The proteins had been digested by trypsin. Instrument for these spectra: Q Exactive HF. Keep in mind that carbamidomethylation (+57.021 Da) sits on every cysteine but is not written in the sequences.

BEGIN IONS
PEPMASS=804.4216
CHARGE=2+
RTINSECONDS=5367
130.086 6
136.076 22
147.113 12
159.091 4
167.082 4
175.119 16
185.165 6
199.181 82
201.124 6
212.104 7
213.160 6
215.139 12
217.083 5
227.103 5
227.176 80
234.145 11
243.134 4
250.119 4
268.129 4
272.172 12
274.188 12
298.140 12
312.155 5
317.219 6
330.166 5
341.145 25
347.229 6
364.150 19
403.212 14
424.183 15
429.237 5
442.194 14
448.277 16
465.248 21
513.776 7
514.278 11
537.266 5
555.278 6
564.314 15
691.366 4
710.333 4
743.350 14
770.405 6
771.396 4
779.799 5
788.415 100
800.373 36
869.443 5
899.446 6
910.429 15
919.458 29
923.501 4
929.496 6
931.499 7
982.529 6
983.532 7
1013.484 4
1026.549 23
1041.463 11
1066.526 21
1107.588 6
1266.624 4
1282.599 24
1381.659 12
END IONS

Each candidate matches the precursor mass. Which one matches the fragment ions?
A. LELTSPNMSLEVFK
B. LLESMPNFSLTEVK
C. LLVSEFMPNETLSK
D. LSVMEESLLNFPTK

Candidate C.

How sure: 0.99
Fragment matches: y1-NH3 = 130.086 | y1 = 147.113 | LV-CO internal = 185.165 | a2 = 199.181 | LS internal = 201.124 | PN internal = 212.104 | LV internal = 213.160 | TL internal = 215.139 | SE internal = 217.083 | b2 = 227.176 | y2 = 234.145 | PNE internal = 341.145 | y3 = 347.229 | SEF internal = 364.150 | LVSE internal = 429.237 | PNET internal = 442.194 | y4 = 448.277 | PNETL internal = 555.278 | y6 = 691.366 | y7-H2O = 770.405 | y7-NH3 = 771.396 | y7 = 788.415 | y8 = 919.458 | y9 = 1066.526 | y11 = 1282.599 | y12 = 1381.659